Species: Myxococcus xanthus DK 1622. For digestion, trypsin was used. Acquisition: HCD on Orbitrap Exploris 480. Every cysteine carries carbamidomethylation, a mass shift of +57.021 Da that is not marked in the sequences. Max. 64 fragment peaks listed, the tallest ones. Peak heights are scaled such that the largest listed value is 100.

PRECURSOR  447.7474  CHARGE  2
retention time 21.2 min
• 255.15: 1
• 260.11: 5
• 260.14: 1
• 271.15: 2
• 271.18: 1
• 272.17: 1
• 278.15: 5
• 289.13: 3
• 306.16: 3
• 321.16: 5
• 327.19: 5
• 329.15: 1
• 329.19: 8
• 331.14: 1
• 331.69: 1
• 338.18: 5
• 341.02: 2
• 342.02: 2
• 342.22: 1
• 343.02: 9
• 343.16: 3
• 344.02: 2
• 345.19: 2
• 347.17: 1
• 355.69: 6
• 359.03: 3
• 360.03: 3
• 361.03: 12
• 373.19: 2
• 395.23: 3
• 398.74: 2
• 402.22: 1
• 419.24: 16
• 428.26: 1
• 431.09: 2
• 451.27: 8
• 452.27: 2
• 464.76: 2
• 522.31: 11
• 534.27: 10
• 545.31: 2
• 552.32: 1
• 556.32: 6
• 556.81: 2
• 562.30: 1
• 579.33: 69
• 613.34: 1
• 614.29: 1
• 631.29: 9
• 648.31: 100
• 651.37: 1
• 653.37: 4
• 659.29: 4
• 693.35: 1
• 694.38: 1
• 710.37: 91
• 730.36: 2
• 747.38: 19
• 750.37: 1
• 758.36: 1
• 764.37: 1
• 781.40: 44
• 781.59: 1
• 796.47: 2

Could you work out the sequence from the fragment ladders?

With a charge of 2+, the precursor at m/z 447.7474 amounts to 893.480 Da as a neutral molecule.

y ladder from the C-terminus, baseline water + proton = 19.018:
y2 338.18: +319.16 = a gap that may be R + Y (this step gives no order)
y3 451.27: +113.09 = L/I
y4 522.31: +71.04 = A
y5 579.33: +57.02 = G
y6 710.37: +131.04 = M
y7 781.40: +71.03 = A
Difference between MH+ and the last y ion: 113.09 = L/I

Reading, N- to C-terminus: LAMGAL[319.16] (unresolved stretches are given as masses). L stands for leucine or isoleucine, which have the same mass.

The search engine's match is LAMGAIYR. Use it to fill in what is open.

The gap of 319.16 is YR, calculated 319.164.
Its calculated mass is 893.479 Da, and the precursor gives 893.480.

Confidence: high
Explained peaks: 260.11: int(AMG), 321.16: y2-NH3, 338.18: y2, 345.19: a4, 347.17: y6-NH3²⁺, 355.69: y6²⁺, 373.19: b4, 451.27: y3, 522.31: y4, 562.30: y5-NH3, 579.33: y5, 693.35: y6-NH3, 710.37: y6, 764.37: y7-NH3, 781.40: y7
Further peaks fit a co-eluting peptide: FVNDLMR, charge 2, m/z 447.73; its peaks: 306.16: y2, 419.24: y3, 534.27: y4, 648.31: y5, 747.38: y6